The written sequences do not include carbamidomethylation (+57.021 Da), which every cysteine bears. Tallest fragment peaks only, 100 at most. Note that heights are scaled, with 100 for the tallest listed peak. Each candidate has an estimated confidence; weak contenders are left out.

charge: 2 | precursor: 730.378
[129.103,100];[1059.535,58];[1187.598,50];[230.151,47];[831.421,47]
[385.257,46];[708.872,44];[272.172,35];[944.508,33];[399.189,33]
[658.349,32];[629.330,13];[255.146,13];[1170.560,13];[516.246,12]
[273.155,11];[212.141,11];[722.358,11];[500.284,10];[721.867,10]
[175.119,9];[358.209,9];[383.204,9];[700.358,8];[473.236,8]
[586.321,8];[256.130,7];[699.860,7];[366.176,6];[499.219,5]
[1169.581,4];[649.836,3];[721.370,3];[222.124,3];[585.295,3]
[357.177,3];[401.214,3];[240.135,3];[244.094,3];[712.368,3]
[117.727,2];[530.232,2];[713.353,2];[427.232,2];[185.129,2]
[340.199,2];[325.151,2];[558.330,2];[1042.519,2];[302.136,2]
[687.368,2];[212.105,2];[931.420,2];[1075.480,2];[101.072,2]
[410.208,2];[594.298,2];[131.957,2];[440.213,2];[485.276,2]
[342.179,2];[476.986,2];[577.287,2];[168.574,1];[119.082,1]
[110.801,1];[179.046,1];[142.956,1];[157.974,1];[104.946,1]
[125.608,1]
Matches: {"(carb)-TKQDLTTEDIPR": "85%", "other": "15%"}
PTMs: carbamylation on the N-terminus | Molecular formula: C60H102N18O24 | Matched intensity: 57% | Bonds covered: 10 of 11 | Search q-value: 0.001 | Protein's organism: Nematostella vectensis | Order taken from the database: none
Fragment assignments: [(1059.535, "y9"), (1187.598, "y10"), (831.421, "b7"), (385.257, "y3"), (272.172, "y2"), (944.508, "y8"), (658.349, "y11++"), (629.330, "b5"), (255.146, "b2-H2O"), (1170.560, "b10-H2O"), (516.246, "b4"), (273.155, "b2"), (500.284, "y4"), (721.867, "p-NH3++"), (175.119, "y1"), (383.204, "b3-H2O"), (256.130, "b2-NH3"), (499.219, "b4-NH3"), (1169.581, "y10-H2O"), (649.836, "y11-NH3++"), (721.370, "p-H2O++"), (585.295, "y10-H2O++"), (357.177, "b6-NH3++"), (401.214, "b3"), (244.094, "int(QD)"), (712.368, "b6-H2O"), (713.353, "b6-NH3"), (1042.519, "y9-NH3"), (1075.480, "b9"), (101.072, "immonium Q"), (594.298, "y10++"), (485.276, "int(KQDL)")]

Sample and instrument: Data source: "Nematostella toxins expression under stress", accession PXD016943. In terms of species, the sample is from Nematostella vectensis. Recorded for this sample: material: whole polyps (3 females pooled); strain: North Carolina population; treatment: control (20 °C, normal conditions). Proteins were digested with trypsin. Tandem mass spectra were obtained on Q Exactive by means of HCD fragmentation.